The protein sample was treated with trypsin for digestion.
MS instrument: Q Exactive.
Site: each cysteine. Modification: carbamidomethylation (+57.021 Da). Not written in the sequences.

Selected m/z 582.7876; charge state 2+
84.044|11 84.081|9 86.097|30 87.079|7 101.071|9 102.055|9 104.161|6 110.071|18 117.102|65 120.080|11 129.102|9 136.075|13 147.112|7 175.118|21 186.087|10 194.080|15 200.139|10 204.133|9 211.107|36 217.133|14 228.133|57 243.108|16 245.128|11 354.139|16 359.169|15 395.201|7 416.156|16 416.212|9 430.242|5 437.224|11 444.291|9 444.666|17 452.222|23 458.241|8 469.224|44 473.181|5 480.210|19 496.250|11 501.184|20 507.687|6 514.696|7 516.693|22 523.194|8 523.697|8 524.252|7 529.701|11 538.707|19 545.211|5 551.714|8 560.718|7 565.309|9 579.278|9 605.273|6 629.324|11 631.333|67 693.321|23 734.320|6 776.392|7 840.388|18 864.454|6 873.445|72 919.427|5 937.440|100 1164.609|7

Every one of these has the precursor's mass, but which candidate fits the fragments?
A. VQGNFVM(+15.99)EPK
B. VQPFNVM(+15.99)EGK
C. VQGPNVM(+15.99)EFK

B, that is, VQPFNVM(+15.99)EGK. How many b and y ions does each candidate match? 4 for A, 9 for B and 5 for C.

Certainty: confident
Peak labels:
* 937.440 = y8+
* 873.445 = y8-CH4SO+
* 228.133 = b2+
* 469.224 = y8++
* 211.107 = b2-NH3+
* 693.321 = y6+
* 480.210 = y4+
* 840.388 = y7+
* 359.169 = PFN internal
* 437.224 = y8-CH4SO++
* 84.044 = E-H2O immonium
* 120.080 = F immonium
* 629.324 = y6-CH4SO+
* 200.139 = a2+
* 84.081 = K-NH3 immonium
* 204.133 = y2+
* 579.278 = y5+
* 416.212 = y4-CH4SO+
* 102.055 = E immonium
* 101.071 = Q immonium
* 129.102 = y1-H2O+
* 458.241 = PFNV internal
* 524.252 = y9-H2O++
* 147.112 = y1+
* 776.392 = y7-CH4SO+
* 605.273 = PFNVM(+15.99) internal
* 919.427 = y8-H2O+